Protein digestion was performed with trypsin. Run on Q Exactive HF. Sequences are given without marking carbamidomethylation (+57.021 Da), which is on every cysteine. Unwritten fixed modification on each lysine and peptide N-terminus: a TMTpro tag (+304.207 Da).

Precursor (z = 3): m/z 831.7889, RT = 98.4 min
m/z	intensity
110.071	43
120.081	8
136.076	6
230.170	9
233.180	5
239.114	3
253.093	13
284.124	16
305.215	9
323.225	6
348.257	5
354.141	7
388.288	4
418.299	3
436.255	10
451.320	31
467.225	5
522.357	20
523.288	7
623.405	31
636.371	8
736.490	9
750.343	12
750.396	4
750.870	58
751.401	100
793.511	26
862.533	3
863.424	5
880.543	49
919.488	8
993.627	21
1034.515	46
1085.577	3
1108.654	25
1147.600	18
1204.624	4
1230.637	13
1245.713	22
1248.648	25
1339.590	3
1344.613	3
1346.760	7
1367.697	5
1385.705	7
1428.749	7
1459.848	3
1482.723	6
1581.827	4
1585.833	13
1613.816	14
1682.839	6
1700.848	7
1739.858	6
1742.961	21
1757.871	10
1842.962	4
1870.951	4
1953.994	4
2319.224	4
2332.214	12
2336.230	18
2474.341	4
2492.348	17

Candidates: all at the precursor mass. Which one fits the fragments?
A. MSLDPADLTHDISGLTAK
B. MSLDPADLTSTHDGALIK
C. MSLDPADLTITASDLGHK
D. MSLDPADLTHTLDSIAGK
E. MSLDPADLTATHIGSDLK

Option A. b and y ion matches: 26 for A, 13 for B, 13 for C, 15 for D and 13 for E.

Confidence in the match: secure, 99%
Fragment matches: 751.401 = b4; 750.870 = b11(2+); 880.543 = y6; 1034.515 = b7; 110.071 = Imm-H; 451.320 = y1; 623.405 = y3; 793.511 = y5; 1108.654 = y8; 1248.648 = b9; 1245.713 = y9; 1742.961 = y14; 993.627 = y7; 522.357 = y2; 1147.600 = b8; 284.124 = DPA internal; 1613.816 = b12; 253.093 = HD internal; 1230.637 = b9-18; 1585.833 = a12; 436.255 = b1; 1757.871 = b14; 305.215 = cleaved tag; 736.490 = y4; 636.371 = b3; 919.488 = b6; 354.141 = THD internal; 1385.705 = b10; 523.288 = b2; 1346.760 = y10; 1700.848 = b13; 1682.839 = b13-18; 1739.858 = b14-18; 1482.723 = b11-18; 467.225 = DLTH internal; 1367.697 = b10-18; 1953.994 = b16-18; 1870.951 = b15; 1842.962 = a15; 239.114 = TH internal; 862.533 = y6-18; 1459.848 = y11